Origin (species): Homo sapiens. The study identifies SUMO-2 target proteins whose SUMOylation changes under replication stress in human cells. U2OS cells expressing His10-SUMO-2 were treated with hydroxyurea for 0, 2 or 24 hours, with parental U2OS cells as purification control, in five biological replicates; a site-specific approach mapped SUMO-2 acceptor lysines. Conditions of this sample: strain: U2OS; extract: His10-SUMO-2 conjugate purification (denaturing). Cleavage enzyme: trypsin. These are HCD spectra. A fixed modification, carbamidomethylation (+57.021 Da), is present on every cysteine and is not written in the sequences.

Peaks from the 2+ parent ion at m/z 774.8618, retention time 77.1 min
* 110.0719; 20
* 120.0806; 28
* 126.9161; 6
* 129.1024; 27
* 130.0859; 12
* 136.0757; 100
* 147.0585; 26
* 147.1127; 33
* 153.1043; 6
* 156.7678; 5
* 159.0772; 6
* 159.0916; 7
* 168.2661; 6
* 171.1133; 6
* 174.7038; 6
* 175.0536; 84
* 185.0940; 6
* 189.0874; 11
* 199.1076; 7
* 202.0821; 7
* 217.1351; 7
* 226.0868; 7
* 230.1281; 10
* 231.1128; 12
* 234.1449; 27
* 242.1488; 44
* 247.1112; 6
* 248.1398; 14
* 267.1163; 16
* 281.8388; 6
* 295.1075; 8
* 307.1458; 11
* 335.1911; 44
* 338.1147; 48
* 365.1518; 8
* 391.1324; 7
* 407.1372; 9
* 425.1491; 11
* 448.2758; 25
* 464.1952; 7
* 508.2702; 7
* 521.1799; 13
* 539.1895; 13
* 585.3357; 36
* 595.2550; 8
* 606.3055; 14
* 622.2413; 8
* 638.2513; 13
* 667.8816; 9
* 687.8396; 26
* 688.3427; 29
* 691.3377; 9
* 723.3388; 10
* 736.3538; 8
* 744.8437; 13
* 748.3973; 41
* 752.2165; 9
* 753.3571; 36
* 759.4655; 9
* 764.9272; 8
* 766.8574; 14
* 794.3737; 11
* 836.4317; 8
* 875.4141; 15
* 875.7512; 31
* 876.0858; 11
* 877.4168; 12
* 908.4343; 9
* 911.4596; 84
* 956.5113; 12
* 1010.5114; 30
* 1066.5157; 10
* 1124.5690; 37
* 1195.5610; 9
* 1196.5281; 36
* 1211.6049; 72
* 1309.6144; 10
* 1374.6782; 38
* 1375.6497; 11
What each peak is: y1 +K 147.1127 | y2 +S 234.1449 | y3 +T 335.1911 | y4 +I 448.2758 | y5 +H 585.3357 | y6 +Y 748.3973 | y7 +Y 911.4596 | y9 +NV 1124.5690 | y10 +S 1211.6049 | y10^2 606.3055 | y11 +Y 1374.6782 | y11^2 687.8396 | b1 +(+43.01)-M 175.0536 | b2 +Y 338.1147 | b3 +S 425.1491 | b4 +N 539.1895 | b5 +V 638.2513 | y1-18 129.1024 | y1-17 130.0859 | b3-18 407.1372 | b4-18 521.1799 | b9-18 1196.5281 | a1 147.0585 | internal TS 189.0874 | internal SN 202.0821 | internal YYH 464.1952 | H immonium 110.0719 | Y immonium 136.0757 | y11^2 iso1 688.3427
Interpretation: (+43.01)-MYSNVYYHITSK (prob. 0.99)
Modifications: carbamylation on the N-terminus
Monoisotopic mass: 1547.7079 Da
Explained intensity: 62%
Bond coverage: 11 of 11
Protein's organism: Homo sapiens
Neutral mass: 1547.709 Da